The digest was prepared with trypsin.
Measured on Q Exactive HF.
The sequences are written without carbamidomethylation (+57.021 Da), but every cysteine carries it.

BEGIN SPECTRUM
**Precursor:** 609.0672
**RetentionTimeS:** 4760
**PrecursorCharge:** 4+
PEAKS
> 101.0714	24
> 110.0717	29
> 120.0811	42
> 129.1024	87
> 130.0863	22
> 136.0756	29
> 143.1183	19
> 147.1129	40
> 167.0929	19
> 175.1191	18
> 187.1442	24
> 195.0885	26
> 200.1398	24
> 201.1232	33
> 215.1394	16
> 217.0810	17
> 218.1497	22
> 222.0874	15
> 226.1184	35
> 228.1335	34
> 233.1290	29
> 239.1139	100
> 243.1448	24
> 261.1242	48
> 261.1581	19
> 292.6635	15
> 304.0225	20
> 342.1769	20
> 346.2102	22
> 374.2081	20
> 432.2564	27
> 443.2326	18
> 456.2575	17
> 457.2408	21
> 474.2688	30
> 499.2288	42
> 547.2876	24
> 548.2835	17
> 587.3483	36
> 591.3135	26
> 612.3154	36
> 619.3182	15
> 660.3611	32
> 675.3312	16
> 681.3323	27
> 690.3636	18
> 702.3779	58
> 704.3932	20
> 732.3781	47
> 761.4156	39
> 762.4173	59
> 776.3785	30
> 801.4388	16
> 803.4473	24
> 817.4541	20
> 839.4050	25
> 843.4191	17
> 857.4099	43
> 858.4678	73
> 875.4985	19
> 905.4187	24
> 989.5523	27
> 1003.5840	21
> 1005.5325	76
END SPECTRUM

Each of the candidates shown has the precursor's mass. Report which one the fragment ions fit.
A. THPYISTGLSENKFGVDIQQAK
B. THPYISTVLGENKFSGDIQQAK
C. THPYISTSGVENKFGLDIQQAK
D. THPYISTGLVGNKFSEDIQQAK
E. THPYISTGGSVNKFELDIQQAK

The answer is THPYISTGLSENKFGVDIQQAK, option A. b and y ion matches: 14 for A, 10 for B, 10 for C, 11 for D and 11 for E.

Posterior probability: 99%
Marked peaks:
147.1129: y1
218.1497: y2
346.2102: y3
474.2688: y4
587.3483: y5
702.3779: y6
801.4388: y7
858.4678: y8
1005.5325: y9
732.3781: y13^2+
239.1139: b2
499.2288: b4
612.3154: b5
857.4099: b8
129.1024: y1-H2O
130.0863: y1-NH3
200.1398: y2-H2O
201.1232: y2-NH3
456.2575: y4-H2O
457.2408: y4-NH3
681.3323: b6-H2O
839.4050: b8-H2O
217.0810: internal SE
233.1290: internal PY-CO
243.1448: internal NK
261.1242: internal PY
374.2081: internal PYI
101.0714: Q immonium
110.0717: H immonium
120.0811: F immonium
136.0756: Y immonium